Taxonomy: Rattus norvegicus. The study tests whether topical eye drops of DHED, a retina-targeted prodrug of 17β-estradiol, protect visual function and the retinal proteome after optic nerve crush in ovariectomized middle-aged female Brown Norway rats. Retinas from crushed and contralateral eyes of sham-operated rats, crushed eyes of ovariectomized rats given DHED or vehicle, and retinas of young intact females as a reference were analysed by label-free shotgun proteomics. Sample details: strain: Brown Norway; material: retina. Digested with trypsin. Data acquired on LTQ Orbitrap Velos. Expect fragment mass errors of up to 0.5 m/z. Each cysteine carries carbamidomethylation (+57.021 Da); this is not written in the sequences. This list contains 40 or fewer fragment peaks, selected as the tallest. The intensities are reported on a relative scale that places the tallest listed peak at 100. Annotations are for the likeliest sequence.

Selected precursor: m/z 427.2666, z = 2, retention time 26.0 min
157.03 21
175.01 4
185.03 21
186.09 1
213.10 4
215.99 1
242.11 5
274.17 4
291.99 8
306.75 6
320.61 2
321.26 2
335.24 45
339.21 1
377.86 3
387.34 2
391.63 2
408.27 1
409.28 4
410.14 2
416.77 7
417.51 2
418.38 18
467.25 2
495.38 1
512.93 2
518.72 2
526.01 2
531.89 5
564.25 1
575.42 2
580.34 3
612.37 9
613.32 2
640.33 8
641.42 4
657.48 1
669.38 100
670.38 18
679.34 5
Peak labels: a(2) or y(1)-H2O = 157.03, y(1) = 175.01, b(2) = 185.03, b(3) = 242.11, y(2) = 274.17, y(5)++ = 306.75, y(6)++ = 335.24, b(4) = 339.21, y(3) = 387.34, y(7)++ = 391.63, precursor-H2O++ = 418.38, b(5) = 467.25, b(6) = 580.34, y(5) = 612.37, y(5) isotope = 613.32, y(6) = 669.38, y(6) isotope = 670.38, b(7) = 679.34
Best match: AIGPQLVR
Confidence: very high, 99%
Could also be: none
Modified residues: none; Molecular formula: C38H68N12O10; Mass error: +0.6 ppm; Bonds covered: 7 of 7; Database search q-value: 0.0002; Protein match: Retinol-binding protein 3 (Rbp3, G3V8Q4); Location: 757-764; Species: Rattus norvegicus; Precursor neutral mass: 852.519 Da; Residues whose order the peaks leave open: none